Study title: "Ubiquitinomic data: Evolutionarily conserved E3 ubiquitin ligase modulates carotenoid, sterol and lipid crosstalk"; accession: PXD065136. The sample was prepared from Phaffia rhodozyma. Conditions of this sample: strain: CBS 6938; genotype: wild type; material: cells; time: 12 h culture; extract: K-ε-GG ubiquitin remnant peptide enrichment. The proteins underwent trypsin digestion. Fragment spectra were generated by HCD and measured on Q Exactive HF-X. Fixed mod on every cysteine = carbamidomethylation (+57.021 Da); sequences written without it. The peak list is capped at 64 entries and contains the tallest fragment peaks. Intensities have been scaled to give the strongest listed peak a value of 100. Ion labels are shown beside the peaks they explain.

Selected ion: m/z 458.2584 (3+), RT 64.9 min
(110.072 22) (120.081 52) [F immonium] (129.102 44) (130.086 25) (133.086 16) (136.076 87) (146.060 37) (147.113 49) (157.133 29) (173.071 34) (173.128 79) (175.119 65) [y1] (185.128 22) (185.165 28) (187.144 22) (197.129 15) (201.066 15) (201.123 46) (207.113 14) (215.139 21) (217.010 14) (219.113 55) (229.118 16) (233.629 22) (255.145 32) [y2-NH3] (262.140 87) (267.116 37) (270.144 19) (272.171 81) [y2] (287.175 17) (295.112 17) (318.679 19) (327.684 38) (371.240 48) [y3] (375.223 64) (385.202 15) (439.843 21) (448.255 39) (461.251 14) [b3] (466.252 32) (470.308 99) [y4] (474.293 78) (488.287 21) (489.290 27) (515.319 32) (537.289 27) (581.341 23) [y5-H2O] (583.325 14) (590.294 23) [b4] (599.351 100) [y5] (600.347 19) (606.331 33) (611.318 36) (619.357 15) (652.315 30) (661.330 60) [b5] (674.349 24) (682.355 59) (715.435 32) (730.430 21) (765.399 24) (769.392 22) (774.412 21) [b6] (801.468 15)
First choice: K(gg)FAEALEVVPR
Confidence: 99%
Competing matches: none in contention
Modified residues: a diglycine remnant of ubiquitin on K1
Calculated monoisotopic mass: 1371.7510 Da
Error: +1.7 ppm
Matched intensity: 27%
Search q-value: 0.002
Protein match: CCT-theta (A0A0F7SXH2)
Protein's organism: Phaffia rhodozyma